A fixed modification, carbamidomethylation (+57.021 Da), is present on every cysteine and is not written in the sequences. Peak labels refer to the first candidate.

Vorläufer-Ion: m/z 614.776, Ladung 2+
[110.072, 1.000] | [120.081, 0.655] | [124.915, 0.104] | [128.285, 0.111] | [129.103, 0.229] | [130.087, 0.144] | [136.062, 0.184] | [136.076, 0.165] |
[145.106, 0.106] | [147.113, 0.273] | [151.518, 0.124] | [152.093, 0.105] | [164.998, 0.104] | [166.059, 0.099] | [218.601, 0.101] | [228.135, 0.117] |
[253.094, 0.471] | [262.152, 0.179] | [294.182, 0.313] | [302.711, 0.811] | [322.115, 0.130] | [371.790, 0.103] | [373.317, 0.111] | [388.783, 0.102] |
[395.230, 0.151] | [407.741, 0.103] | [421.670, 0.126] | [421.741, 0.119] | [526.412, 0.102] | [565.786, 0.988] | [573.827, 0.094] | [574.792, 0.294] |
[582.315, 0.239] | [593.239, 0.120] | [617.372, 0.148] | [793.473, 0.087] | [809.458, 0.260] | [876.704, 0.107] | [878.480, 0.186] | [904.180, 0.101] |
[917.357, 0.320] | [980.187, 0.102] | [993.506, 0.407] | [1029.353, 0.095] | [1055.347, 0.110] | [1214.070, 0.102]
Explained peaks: y(1) 147.11; y(2) 294.18; y(3) 395.23; y(7) 809.46; b(2) 253.09; y(1)-H2O 129.10; y(1)-NH3 130.09; y(8)-H3PO4 878.48; y(9)-H3PO4 993.51; b(3)-H3PO4 322.12; b(8)-H2O 917.36; prec-H3PO4^2+ 565.79; H immonium 110.07; F immonium 120.08
Candidate: HDS(+79.97)GPLFTFK - near certain
PTMs: phosphorylation on S3; Elemental formula: C54H78N13O18P; Calculated mass: 1227.5325 Da; Explained intensity: 54%; Backbone bonds with an ion: 5 of 9; From protein: Alpha-1B adrenergic receptor (ADRA1B, P35368); Taxon: Homo sapiens; Neutral mass: 1227.537 Da

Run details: Organism(s): Homo sapiens. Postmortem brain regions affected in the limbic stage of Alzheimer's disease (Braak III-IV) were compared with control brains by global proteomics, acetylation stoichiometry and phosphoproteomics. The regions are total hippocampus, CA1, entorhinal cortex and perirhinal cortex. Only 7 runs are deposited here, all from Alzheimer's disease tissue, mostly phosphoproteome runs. Recorded for this sample: material: brain tissue, perirhinal cortex; clinical group: Alzheimer's disease (Braak stage III-IV); extract: Fe(III)-IMAC phosphopeptide enrichment. The digest was prepared with trypsin. Note that the data were acquired on Q Exactive HF with HCD fragmentation.